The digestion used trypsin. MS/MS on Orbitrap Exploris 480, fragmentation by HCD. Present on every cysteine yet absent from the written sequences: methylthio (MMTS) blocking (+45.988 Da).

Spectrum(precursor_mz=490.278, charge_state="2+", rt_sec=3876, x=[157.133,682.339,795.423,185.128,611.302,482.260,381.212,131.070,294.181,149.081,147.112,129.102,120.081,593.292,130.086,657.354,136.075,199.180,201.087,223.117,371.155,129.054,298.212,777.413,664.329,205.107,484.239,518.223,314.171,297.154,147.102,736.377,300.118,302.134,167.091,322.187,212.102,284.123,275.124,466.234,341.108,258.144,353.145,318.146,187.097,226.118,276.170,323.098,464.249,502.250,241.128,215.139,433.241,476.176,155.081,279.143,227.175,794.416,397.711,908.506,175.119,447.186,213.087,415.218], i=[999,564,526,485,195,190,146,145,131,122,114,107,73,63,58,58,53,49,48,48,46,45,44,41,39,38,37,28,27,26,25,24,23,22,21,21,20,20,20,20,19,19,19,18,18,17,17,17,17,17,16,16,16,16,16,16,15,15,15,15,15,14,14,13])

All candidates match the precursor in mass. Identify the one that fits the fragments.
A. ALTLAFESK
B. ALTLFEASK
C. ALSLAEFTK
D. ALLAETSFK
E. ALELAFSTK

D
Totals of matched b and y ions: 4 for A, 4 for B, 4 for C, 10 for D and 6 for E.

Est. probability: 0.99
Peak labels: 157.133 = a2, 682.339 = y6, 795.423 = y7, 185.128 = b2, 611.302 = y5, 482.260 = y4, 381.212 = y3, 294.181 = y2, 147.112 = y1, 129.102 = y1-H2O, 120.081 = imm(F), 593.292 = y5-H2O, 130.086 = y1-NH3, 199.180 = internal LL-CO, 201.087 = internal AE, 298.212 = b3, 777.413 = y7-H2O, 664.329 = y6-H2O, 314.171 = internal LAE, 302.134 = internal AET, 284.123 = internal AET-H2O, 276.170 = y2-H2O, 464.249 = y4-H2O, 227.175 = internal LL, 908.506 = y8, 415.218 = internal LAET